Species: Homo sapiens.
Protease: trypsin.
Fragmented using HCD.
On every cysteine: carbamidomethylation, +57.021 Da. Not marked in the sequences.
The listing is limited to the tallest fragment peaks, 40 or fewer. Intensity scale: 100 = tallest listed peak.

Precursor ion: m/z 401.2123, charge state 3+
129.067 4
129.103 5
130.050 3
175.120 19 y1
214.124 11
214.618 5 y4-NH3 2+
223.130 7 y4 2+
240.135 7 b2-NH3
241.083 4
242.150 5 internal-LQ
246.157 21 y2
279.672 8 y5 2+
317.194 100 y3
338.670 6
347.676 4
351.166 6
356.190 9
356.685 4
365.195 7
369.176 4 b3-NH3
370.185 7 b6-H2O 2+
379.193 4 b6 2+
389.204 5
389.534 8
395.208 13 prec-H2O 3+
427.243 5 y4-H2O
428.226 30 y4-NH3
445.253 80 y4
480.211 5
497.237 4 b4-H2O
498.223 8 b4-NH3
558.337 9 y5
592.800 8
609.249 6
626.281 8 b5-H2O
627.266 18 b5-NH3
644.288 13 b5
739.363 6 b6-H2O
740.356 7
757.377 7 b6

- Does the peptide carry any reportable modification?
  None to report.

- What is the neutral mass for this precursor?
  1200.615 Da, which is the difference m/z − 1.00728 multiplied by 3.

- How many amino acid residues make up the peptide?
  It contains 10 residues.

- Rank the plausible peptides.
  QKEEELQAAR 99%

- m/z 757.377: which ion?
  At m/z 757.377 the ion is b6, which denotes the first 6 residues (QKEEEL), charge 1+.

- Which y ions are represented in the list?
  y1, y2, y3, y4 and y5.